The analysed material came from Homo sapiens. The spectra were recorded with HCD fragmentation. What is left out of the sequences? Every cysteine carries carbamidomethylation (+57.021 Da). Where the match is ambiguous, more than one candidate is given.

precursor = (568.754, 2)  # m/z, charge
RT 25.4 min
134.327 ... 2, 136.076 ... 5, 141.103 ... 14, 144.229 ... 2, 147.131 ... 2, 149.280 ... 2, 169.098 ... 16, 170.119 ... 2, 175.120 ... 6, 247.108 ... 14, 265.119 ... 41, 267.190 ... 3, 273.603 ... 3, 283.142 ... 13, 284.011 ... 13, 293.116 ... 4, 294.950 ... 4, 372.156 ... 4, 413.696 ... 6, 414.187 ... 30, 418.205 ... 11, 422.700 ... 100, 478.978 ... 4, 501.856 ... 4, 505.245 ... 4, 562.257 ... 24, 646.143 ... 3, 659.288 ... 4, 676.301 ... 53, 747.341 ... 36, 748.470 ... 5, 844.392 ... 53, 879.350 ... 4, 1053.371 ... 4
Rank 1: EYPANGSGADR
P(correct): 99%
Modified residues: none
Chemical formula: C46H69N15O19
Explained intensity: 85%
Source protein: Cytoplasmic protein NCK2 (NCK2, O43639)
Assignments: Y immonium = 136.076; int PA-CO = 141.103; int PA = 169.098; y1 = 175.120; a2 = 265.119; int PAN = 283.142; b2 = 293.116; b3-H2O = 372.156; y9-H2O++ = 413.696; y9-NH3++ = 414.187; y4 = 418.205; y9++ = 422.700; y5 = 505.245; y6 = 562.257; y7 = 676.301; y8 = 747.341; y9 = 844.392